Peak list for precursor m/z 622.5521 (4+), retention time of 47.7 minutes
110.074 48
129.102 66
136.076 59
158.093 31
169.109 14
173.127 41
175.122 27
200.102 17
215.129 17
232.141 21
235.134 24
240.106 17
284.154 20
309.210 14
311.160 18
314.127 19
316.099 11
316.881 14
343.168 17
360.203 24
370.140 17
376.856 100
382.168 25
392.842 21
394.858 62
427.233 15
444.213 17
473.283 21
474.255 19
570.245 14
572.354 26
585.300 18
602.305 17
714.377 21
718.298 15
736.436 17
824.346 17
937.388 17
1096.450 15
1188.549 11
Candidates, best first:
* QGAELGERDNHDESTIYVLQGR 0.60
Marked peaks: 110.07 imm H, 136.08 imm Y, 158.09 a2, 175.12 y1, 232.14 y2, 343.17 y3-NH3, 360.20 y3, 473.28 y4, 572.35 y5

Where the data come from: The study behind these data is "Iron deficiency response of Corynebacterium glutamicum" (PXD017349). organism=Corynebacterium glutamicum ATCC 13032. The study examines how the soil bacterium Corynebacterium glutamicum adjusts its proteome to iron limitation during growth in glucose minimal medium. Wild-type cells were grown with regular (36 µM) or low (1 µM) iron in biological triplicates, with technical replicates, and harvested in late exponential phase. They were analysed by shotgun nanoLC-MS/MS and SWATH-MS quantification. Peptides were produced with trypsin as the protease. The mass spectrometer used for acquisition was TripleTOF 6600.